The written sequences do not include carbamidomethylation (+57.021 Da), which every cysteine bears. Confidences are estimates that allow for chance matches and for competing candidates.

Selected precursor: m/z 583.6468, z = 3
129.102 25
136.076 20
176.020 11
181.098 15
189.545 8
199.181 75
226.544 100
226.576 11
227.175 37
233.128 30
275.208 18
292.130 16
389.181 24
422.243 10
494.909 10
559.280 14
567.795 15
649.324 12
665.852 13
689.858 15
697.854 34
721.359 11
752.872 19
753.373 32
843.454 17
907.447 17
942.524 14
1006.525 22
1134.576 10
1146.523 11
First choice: LLQPYQVNEELM[+15.9949]KK
Probability: 99%
Could also be: none
Modified residues: oxidation on M12 | Formula: C78H129N19O24S | Calculated mass: 1747.9179 Da | Explained intensity: 67% | Backbone bonds with an ion: 8 of 13 | Species: Fervidobacterium gondwanense | Precursor neutral mass: 1747.919 Da | Residues whose order the peaks leave open: N8-L11
Interpreted peaks:
| m/z | ion |
|---|---|
| 199.181 | a2 |
| 227.175 | b2 |
| 697.854 | y11^2 |
| 753.373 | y12-NH3^2 |
| 129.102 | y1-H2O |
| 389.181 | int(QPY) |
| 1006.525 | y8 |
| 136.076 | imm(Y) |
| 752.872 | y12-H2O^2 |
| 275.208 | y2 |
| 843.454 | y7-CH4SO |
| 907.447 | y7 |
| 292.130 | int(YQ) |
| 567.795 | y9^2 |
| 942.524 | y8-CH4SO |
| 559.280 | y9-NH3^2 |
| 665.852 | y11-CH4SO^2 |
| 649.324 | y10^2 |
| 1134.576 | y9 |
| 422.243 | y3 |

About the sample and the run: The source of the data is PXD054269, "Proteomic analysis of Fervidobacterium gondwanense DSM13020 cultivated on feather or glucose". The material is from Fervidobacterium gondwanense DSM 13020. Conditions of this sample: strain: DSM 13020; genome: CP126501. Proteins were cut into peptides with trypsin. For these measurements the instrument was Orbitrap Exploris 480.